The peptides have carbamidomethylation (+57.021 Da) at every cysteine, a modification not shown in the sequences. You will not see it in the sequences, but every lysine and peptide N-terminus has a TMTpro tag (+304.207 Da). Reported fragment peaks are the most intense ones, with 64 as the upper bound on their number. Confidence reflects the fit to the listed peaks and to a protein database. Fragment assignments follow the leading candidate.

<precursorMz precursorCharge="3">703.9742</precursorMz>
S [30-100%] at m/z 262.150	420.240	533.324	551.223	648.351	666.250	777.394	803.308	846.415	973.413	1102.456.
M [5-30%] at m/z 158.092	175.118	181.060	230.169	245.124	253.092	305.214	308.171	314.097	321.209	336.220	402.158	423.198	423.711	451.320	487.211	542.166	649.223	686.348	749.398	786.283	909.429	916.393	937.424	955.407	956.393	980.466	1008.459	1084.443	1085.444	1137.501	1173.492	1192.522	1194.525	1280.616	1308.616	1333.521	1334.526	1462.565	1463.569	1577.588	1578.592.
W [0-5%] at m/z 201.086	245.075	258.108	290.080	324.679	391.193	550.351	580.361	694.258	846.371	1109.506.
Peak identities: 158.092 y1-17 | 175.118 y1 | 201.086 internal AE | 245.075 internal DE | 245.124 y2-17 | 253.092 internal HD | 258.108 internal AEG | 262.150 y2 | 290.080 internal EC | 305.214 cleaved tag | 308.171 internal GLH | 391.193 y3 | 402.158 y6^2+ | 420.240 b1 | 423.198 internal GLHD | 487.211 y8^2+ | 533.324 b2 | 542.166 internal HDCE | 551.223 y4 | 648.351 b3 | 649.223 y5-17 | 666.250 y5 | 749.398 a4 | 777.394 b4 | 786.283 y6-17 | 803.308 y6 | 909.429 a5 | 916.393 y7 | 937.424 b5 | 955.407 y8-18 | 956.393 y8-17 | 973.413 y8 | 980.466 a6 | 1008.459 b6 | 1084.443 y9-18 | 1102.456 y9 | 1109.506 a7 | 1137.501 b7 | 1173.492 y10 | 1194.525 b8 | 1333.521 y11 | 1334.526 y11 M+1 | 1462.565 y12 | 1463.569 y12 M+1 | 1577.588 y13 | 1578.592 y13 M+1
Interpretation: DLDECAEGLHDCESR 99%
Elemental formula: C77[13C]7H133N23[15N]2O34S2 | Monoisotopic mass: 2108.9064 Da | Precursor mass error: -2.7 ppm | Share of listed intensity explained: 87% | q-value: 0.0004 | From protein: Fibrillin-2 (FBN2, P35556) | Protein's organism: Homo sapiens | Measured neutral mass: 2108.901 Da

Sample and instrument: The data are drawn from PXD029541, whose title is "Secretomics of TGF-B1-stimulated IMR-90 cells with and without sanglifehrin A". Taxonomy: Homo sapiens. Conditioned medium (secretome) of IMR-90 fibroblasts; trypsin digestion, TMT labelling, pooling and fractionation; LC-MS/MS on an Orbitrap Fusion Lumos. The sample: strain: IMR-90; material: lung fibroblast culture supernatant (secretome); method: TMT multiplexed, Orbitrap Fusion Lumos; extract: tryptic peptides. Digestion was done with trypsin.